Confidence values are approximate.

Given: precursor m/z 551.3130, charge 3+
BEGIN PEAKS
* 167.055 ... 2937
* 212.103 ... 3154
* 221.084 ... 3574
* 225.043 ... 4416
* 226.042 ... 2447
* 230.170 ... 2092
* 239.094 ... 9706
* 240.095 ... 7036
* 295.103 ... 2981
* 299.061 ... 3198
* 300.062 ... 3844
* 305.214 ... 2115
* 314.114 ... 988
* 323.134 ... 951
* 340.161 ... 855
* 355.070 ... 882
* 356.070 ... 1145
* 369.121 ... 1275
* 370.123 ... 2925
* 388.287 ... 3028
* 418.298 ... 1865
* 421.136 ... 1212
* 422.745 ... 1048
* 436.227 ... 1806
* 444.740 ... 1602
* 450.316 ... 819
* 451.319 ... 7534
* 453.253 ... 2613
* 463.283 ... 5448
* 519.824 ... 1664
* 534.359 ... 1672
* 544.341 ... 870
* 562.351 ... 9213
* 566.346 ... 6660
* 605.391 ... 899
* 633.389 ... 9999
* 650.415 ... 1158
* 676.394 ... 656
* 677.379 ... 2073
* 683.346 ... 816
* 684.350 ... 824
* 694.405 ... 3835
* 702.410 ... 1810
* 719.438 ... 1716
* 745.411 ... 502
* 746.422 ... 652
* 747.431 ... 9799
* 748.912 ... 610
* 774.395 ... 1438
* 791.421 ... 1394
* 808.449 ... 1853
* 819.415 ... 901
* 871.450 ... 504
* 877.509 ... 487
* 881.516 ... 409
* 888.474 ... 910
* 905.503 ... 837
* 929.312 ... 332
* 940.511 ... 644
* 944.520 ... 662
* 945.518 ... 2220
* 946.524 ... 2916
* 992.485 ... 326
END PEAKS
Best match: [TMTpro]-GTVANPNQDK[TMTpro]
Assignment confidence: confident
Lower-ranked matches: none
Molecular formula: C58[13C]14H120N16[15N]4O23; Calculated monoisotopic mass: 1650.9186 Da; Error: -0.9 ppm; Explained intensity: 49%; Observed mass: 1650.917 Da
Ion assignments: [(451.319, "y1"), (566.346, "y2"), (694.405, "y3"), (808.449, "y4"), (905.503, "y5"), (453.253, "y5++"), (463.283, "b2"), (562.351, "b3"), (633.389, "b4"), (747.431, "b5"), (676.394, "y3-H2O"), (677.379, "y3-NH3"), (791.421, "y4-NH3"), (888.474, "y5-NH3"), (444.740, "y5-NH3++"), (544.341, "b3-H2O"), (940.511, "b7-H2O"), (534.359, "a3"), (605.391, "a4"), (719.438, "a5"), (212.103, "int(NP)"), (340.161, "int(PNQ)"), (305.214, "tag ion")]

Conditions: The digesting enzyme was trypsin. MS used: Orbitrap Fusion Lumos.